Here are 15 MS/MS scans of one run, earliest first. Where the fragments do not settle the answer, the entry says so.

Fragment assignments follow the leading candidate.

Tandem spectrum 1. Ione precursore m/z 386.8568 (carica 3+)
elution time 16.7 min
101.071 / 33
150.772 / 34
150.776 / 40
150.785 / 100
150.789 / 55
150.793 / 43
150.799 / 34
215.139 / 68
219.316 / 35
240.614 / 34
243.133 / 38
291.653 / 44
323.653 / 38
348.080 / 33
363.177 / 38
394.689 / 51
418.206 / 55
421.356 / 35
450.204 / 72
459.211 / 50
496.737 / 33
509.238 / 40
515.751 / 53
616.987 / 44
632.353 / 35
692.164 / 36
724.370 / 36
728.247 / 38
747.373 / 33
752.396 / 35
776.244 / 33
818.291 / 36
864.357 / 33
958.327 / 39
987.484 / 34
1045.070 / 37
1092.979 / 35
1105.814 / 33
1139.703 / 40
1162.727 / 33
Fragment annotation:
509.238 → y4
323.653 → y5 2+ +H
394.689 → y7 2+ +AA
459.211 → y8 2+ +E
515.751 → y9 2+ +L
291.653 → y5-CH4SO 2+
724.370 → y7-CH4SO
450.204 → y8-H2O 2+
101.071 → a2
Candidate peptides:
- GALEAAHM[Oxidation]NTK (0.99)

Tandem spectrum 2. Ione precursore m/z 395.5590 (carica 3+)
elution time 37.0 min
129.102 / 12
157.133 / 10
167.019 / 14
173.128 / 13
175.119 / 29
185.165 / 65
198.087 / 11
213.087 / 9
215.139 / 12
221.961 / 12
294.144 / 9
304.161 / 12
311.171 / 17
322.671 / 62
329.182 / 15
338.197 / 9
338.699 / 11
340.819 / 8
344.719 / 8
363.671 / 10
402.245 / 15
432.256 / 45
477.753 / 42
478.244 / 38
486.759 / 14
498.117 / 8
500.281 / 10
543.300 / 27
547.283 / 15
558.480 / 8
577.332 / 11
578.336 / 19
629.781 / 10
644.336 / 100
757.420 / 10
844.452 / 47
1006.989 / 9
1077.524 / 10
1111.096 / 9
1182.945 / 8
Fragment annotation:
175.119 → y1 +R
304.161 → y2 +E
432.256 → y3 +K
547.283 → y4 +D
644.336 → y5 +P
322.671 → y5 2+
757.420 → y6 +L
844.452 → y7 +S
486.759 → y8 2+ +Q
543.300 → y9 2+ +L
477.753 → y8-H2O 2+
478.244 → y8-NH3 2+
185.165 → a2
213.087 → int PD
311.171 → int LQS-H2O
329.182 → int LQS
Candidate peptides:
- VLQSLPDKER (0.99)

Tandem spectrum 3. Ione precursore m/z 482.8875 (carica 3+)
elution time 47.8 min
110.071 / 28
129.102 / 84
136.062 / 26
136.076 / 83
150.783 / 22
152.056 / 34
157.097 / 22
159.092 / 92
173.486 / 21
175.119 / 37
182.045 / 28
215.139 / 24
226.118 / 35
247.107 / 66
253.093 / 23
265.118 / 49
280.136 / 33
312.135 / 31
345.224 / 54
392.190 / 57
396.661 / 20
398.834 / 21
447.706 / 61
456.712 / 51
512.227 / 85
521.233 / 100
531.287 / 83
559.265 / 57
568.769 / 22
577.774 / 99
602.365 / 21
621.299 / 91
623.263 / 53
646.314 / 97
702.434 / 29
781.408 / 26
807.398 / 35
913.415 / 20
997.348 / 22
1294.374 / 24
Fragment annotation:
175.119 → y1 +R
345.224 → y3 +LG
531.287 → y5 +GE
646.314 → y6 +D
392.190 → y7 2+ +H
456.712 → y8 2+ +E
521.233 → y9 2+ +E
577.774 → y10 2+ +L
447.706 → y8-H2O 2+
512.227 → y9-H2O 2+
568.769 → y10-H2O 2+
265.118 → a2
253.093 → int HD
110.071 → immonium H
136.076 → immonium Y
Candidate peptides:
- EYLEEHDGELGR (0.99)

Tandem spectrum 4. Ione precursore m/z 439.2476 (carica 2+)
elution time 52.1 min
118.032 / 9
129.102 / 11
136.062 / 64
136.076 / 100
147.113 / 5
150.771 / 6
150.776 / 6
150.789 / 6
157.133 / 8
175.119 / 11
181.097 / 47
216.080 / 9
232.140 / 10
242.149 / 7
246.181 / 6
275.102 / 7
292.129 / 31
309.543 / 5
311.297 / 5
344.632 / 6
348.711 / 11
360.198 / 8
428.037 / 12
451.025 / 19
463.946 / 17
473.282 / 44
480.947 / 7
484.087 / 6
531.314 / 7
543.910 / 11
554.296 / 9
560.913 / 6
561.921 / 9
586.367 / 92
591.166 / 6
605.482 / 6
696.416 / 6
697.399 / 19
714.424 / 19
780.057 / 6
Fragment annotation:
175.119 → y1 +R
232.140 → y2 +G
360.198 → y3 +Q
473.282 → y4 +L
586.367 → y5 +L
714.424 → y6 +Q
292.129 → b2 +YQ
697.399 → y6-NH3
275.102 → b2-NH3
242.149 → int QL
136.076 → immonium Y
Candidate peptides:
- YQLLQGR (0.99)

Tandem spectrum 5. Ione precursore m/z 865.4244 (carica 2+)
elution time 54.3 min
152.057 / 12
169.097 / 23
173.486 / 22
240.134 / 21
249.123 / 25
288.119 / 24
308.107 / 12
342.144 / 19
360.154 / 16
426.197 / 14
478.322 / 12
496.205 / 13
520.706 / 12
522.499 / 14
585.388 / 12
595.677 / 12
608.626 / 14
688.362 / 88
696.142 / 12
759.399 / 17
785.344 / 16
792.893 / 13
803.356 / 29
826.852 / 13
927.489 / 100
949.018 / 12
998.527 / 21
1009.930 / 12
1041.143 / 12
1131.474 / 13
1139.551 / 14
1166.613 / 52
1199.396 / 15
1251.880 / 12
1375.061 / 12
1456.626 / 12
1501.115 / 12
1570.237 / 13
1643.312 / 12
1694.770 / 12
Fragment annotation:
688.362 → y8
759.399 → y9 +A
927.489 → y11 +PA
998.527 → y12 +A
1166.613 → y14 +PA
803.356 → b8
360.154 → b3-H2O
785.344 → b8-H2O
249.123 → a2
169.097 → int PA
240.134 → int PAA
288.119 → int TAD
Candidate peptides:
- EFTADPAAPAAPGTGTAGK (0.90)

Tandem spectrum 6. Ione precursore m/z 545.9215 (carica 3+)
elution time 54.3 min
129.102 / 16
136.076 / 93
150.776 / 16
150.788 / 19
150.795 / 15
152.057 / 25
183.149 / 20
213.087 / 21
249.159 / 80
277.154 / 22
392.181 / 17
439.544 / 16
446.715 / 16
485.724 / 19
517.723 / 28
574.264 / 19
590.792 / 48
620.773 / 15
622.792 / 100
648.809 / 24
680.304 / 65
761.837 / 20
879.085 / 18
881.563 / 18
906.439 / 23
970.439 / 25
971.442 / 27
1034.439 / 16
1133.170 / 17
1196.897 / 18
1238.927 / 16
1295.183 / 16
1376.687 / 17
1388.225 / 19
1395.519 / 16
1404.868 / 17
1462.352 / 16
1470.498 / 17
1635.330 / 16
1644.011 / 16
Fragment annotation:
1034.439 → y9
517.723 → y9 2+
574.264 → y10 2+ +I
622.792 → y11 2+ +P
680.304 → y12 2+ +D
761.837 → y13 2+ +Y
277.154 → b2 +LY
392.181 → b3 +D
129.102 → y1-H2O
970.439 → y9-CH4SO
485.724 → y9-CH4SO 2+
590.792 → y11-CH4SO 2+
249.159 → a2
213.087 → int DP
136.076 → immonium Y
971.442 → y9-CH4SO isotope
Candidate peptides:
- LYDPIGGEHM[Oxidation]NVM[Oxidation]K (0.90)

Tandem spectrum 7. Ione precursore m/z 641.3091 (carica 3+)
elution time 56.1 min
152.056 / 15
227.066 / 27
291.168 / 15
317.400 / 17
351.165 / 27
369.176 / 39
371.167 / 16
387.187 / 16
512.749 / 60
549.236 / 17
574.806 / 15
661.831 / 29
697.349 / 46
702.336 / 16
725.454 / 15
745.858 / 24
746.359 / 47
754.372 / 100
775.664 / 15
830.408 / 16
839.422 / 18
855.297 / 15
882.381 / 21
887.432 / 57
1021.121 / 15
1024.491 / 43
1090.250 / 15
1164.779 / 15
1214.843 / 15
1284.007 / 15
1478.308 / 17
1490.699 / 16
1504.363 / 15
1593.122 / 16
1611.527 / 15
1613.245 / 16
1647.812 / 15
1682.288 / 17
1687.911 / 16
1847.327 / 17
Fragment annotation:
830.408 → y7
887.432 → y8 +G
1024.491 → y9 +H
512.749 → y9 2+
661.831 → y12 2+ +NAL
697.349 → y13 2+ +A
754.372 → y14 2+ +N
839.422 → y16 2+ +GI
1490.699 → y14-NH3
745.858 → y14-NH3 2+
227.066 → b2-H2O
371.167 → int NANA
Candidate peptides:
- EDGINANALHGGLNQNER (0.90)

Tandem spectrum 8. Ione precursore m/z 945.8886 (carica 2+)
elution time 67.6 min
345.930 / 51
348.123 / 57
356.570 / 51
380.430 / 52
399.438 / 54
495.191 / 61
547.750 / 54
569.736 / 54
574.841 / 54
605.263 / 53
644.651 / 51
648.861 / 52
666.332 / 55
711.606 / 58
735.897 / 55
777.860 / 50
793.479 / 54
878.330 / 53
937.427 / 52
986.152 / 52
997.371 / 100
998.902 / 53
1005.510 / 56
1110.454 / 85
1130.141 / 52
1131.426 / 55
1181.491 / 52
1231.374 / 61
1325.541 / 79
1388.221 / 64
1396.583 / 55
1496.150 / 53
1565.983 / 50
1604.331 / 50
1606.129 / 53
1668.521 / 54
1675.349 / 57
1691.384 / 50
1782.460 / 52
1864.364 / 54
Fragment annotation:
997.371 → y8
1110.454 → y9 +I
1181.491 → y10 +A
1325.541 → y12 +GS
1396.583 → y13 +A
348.123 → b3 +AM[Oxidation]E
495.191 → b4 +F
Candidate peptides:
- AM[Oxidation]EFAGSAIEGM[Oxidation]NMDER (0.45)
- AM[Oxidation]EFAGSAIEGMNM[Oxidation]DER (0.45)

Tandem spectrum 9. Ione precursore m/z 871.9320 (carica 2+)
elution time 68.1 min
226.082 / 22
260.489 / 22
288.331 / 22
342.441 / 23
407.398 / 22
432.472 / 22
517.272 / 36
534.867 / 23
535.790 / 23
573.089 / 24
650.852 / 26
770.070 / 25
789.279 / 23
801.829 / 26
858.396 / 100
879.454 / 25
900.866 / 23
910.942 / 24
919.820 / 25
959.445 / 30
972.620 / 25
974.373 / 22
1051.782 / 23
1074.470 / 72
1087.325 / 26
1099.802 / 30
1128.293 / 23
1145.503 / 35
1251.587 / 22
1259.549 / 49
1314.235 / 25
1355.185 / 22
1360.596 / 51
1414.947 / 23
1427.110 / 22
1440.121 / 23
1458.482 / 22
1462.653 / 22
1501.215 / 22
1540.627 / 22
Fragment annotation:
517.272 → y5
858.396 → y8 +PED
959.445 → y9 +T
1074.470 → y10 +D
1145.503 → y11 +A
1259.549 → y12 +N
1360.596 → y13 +T
Candidate peptides:
- LGVLTNADTPEDAAEAR (0.90)

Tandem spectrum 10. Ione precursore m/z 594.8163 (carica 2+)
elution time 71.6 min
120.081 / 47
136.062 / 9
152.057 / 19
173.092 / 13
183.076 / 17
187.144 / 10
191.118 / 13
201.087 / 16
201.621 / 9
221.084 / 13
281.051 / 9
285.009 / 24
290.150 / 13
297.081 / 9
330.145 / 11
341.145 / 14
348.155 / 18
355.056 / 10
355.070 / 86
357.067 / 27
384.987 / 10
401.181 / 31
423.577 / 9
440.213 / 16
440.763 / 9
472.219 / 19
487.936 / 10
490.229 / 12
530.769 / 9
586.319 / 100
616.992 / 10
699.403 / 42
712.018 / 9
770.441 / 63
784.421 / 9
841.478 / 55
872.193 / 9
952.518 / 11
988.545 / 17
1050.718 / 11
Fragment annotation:
586.319 → y5
699.403 → y6 +L
770.441 → y7 +A
841.478 → y8 +A
988.545 → y9 +F
201.087 → b2 +EA
348.155 → b3 +F
490.229 → b5 +AA
183.076 → b2-H2O
330.145 → b3-H2O
401.181 → b4-H2O
472.219 → b5-H2O
173.092 → a2
290.150 → int AFA
341.145 → int PNE
440.213 → int PNEV
120.081 → immonium F
Candidate peptides:
- EAFAALPNEVK (0.99)

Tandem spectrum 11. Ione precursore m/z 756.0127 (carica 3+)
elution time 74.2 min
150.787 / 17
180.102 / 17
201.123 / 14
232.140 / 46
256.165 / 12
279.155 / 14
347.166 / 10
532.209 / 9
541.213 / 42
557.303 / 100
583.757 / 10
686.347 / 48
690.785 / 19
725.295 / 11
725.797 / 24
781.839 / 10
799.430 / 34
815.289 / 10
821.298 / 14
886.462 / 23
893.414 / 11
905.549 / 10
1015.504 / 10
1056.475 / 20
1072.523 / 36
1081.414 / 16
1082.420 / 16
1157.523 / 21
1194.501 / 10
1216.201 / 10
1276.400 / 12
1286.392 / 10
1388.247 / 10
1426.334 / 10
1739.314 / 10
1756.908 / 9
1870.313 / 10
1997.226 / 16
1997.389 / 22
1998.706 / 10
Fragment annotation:
232.140 → y2 +GR
347.166 → y3 +D
557.303 → y5 +PL
279.155 → y5 2+
686.347 → y6 +E
799.430 → y7 +L
886.462 → y8 +S
1015.504 → y9 +E
1072.523 → y10 +G
1081.414 → b9
541.213 → b9 2+
1194.501 → b10 +I
690.785 → b12 2+ +GE
532.209 → b9-H2O 2+
725.295 → b13-H2O 2+
781.839 → b14-H2O 2+
201.123 → int SL
1082.420 → b9 isotope
Candidate peptides:
- LM[Oxidation]GEKM[Oxidation]DEDIGESLEPLDGR (0.90)

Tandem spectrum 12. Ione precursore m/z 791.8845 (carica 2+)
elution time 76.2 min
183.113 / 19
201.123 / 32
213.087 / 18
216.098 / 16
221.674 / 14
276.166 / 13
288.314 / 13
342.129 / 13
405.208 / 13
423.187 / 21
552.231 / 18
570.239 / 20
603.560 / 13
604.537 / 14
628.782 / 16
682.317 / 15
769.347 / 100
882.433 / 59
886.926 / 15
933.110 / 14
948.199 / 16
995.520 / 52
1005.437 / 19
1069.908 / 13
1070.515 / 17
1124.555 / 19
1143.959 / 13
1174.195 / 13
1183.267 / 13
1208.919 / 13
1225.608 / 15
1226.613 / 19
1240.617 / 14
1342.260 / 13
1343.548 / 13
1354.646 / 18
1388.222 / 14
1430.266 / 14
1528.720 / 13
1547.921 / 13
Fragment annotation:
276.166 → y2 +TR
405.208 → y3 +E
682.317 → y5 +NY
769.347 → y6 +S
882.433 → y7 +L
995.520 → y8 +L
1124.555 → y9 +E
1225.608 → y10 +T
1354.646 → y11 +E
570.239 → b5-H2O
201.123 → a2
1226.613 → y10 isotope
Candidate peptides:
- EVETELLSNYETR (0.99)

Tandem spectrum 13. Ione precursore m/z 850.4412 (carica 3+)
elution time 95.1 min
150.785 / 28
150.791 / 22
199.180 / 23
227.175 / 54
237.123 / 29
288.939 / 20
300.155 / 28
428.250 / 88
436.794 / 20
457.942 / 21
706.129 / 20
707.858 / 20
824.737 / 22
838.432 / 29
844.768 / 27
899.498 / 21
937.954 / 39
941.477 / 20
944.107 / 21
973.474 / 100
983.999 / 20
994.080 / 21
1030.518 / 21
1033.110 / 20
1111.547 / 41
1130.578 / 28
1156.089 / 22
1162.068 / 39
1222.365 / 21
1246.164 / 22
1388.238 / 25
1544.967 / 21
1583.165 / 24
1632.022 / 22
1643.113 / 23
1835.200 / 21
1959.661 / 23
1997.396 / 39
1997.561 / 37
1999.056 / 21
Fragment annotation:
428.250 → y4
707.858 → y15 2+
937.954 → y19 2+
973.474 → y20 2+ +A
1111.547 → y22 2+ +YL
1162.068 → y23 2+ +T
227.175 → b2 +LL
941.477 → y20-CH4SO 2+
199.180 → a2
844.768 → prec-NH3 3+
300.155 → int LAD
Candidate peptides:
- LLTYLADM[Oxidation]VVNGPDHPGAIGAPPSK (0.90)

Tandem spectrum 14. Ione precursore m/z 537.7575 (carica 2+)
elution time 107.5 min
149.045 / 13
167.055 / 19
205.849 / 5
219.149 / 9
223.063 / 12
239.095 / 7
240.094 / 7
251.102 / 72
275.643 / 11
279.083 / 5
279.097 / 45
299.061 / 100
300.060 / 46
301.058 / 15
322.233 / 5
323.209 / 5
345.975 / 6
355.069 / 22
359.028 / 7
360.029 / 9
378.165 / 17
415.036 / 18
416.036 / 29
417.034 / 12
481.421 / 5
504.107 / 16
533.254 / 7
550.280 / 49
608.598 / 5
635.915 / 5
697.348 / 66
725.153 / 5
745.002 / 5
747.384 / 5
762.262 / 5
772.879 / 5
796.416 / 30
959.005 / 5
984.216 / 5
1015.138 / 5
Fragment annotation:
550.280 → y4
275.643 → y4 2+
697.348 → y5 +F
796.416 → y6 +V
279.097 → b2 +DY
378.165 → b3 +V
533.254 → y4-NH3
251.102 → a2
Candidate peptides:
- DYVFPMFR (0.90)

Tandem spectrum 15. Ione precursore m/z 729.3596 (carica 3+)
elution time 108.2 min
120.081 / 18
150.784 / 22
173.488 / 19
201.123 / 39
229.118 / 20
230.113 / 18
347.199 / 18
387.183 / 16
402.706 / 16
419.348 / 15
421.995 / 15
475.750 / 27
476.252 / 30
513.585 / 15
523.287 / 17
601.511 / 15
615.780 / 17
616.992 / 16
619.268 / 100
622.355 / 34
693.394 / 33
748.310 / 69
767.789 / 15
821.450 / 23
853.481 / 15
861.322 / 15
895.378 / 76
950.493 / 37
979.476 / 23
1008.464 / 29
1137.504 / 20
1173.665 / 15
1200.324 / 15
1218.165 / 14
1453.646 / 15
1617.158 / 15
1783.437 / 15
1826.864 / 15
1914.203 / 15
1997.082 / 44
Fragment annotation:
619.268 → y5
748.310 → y6 +E
895.378 → y7 +F
1008.464 → y8 +L
1137.504 → y9 +E
979.476 → y18 2+
229.118 → b2 +EV
476.252 → b5-H2O
201.123 → a2
523.287 → int PPASVA
120.081 → immonium F
Candidate peptides:
- EVPPASVAVAQELFEGEEER (0.90)

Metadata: Sample organism: Chlamydomonas reinhardtii. Proteins were digested with trypsin. Which instrument? Orbitrap Fusion.